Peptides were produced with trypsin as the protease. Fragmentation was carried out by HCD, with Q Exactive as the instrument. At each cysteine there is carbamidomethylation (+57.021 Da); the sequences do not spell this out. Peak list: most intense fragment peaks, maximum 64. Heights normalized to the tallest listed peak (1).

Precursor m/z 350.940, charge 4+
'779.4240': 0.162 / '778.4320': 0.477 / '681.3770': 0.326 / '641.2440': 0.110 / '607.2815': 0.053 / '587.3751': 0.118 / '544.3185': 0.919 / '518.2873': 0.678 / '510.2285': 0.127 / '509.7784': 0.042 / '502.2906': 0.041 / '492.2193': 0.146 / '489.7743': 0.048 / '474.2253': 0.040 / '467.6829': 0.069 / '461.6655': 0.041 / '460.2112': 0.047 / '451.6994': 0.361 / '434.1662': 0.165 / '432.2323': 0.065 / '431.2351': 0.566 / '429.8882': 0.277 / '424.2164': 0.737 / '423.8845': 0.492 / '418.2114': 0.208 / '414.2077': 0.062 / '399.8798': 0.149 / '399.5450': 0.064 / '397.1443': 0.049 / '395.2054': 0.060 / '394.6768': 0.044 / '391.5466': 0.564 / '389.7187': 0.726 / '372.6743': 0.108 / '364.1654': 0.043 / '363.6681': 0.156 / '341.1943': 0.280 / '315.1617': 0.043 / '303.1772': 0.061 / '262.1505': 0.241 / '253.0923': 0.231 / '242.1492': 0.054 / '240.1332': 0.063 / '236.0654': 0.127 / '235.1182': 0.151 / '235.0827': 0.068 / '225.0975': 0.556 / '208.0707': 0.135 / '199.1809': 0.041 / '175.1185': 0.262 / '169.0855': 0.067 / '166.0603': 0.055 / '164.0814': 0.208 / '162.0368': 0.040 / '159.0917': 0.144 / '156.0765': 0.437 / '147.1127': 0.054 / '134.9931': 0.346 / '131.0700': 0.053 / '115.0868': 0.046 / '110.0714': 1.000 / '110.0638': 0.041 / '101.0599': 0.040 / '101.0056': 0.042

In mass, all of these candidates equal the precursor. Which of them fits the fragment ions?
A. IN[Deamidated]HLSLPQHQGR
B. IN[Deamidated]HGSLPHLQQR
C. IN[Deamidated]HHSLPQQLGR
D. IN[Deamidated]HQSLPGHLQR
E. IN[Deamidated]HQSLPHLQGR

Answer: B
Compare the matched b and y ions: 5 for A, 13 for B, 5 for C, 5 for D and 5 for E.

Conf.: high
Assignments:
ion	m/z
imm(H)	110.0714
y4	544.3185
y6^2	389.7187
y9^2	518.2873
y3	431.2351
y10^3	391.5466
internal N[Deamidated]H-CO	225.0975
y6	778.4320
y5	681.3770
y5^2	341.1943
y11^3	429.8882
y1	175.1185
internal N[Deamidated]H	253.0923
internal PH	235.1182
b5-H2O	492.2193
b5	510.2285
y3-NH3	414.2077
y2	303.1772
internal HGSL	395.2054
internal LQ	242.1492
internal N[Deamidated]HGS	397.1443
y8^2	489.7743
y9-NH3^2	509.7784